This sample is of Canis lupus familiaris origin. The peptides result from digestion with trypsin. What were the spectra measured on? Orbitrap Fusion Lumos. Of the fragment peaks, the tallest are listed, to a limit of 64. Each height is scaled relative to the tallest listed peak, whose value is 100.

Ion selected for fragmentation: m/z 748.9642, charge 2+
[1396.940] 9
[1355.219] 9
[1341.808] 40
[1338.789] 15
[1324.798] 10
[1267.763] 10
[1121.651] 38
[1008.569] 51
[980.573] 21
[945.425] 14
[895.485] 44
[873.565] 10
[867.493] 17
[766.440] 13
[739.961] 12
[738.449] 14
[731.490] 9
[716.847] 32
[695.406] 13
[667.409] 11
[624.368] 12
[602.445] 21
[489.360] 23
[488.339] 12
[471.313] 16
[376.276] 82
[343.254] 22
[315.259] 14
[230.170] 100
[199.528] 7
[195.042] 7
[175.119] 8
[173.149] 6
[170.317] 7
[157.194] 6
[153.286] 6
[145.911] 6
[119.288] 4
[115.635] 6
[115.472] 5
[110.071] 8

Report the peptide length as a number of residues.
The peptide is 9 residues long.

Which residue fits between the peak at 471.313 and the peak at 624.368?
The gap is 153.055, which matches histidine (H) with oxidation, residue mass 153.054.

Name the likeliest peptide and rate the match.
(+229.16)-LQH(+15.99)AAELIK(+229.16) [strong]

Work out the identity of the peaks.
tag ion (230.17), y1 (376.28), b7 (1008.57), b6 (895.49), b8 (1121.65), y2 (489.36), b1 (343.25), y3 (602.45), a7 (980.57), a6 (867.49), b2 (471.31), a5 (738.45), a1 (315.26), b5 (766.44), b4 (695.41), b3 (624.37), parent-H2O²⁺ (739.96), a4 (667.41), y6 (873.57), y4 (731.49), immonium H (110.07)

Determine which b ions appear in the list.
b1, b2, b3, b4, b5, b6, b7 and b8.

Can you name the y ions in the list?
y1, y2, y3, y4 and y6.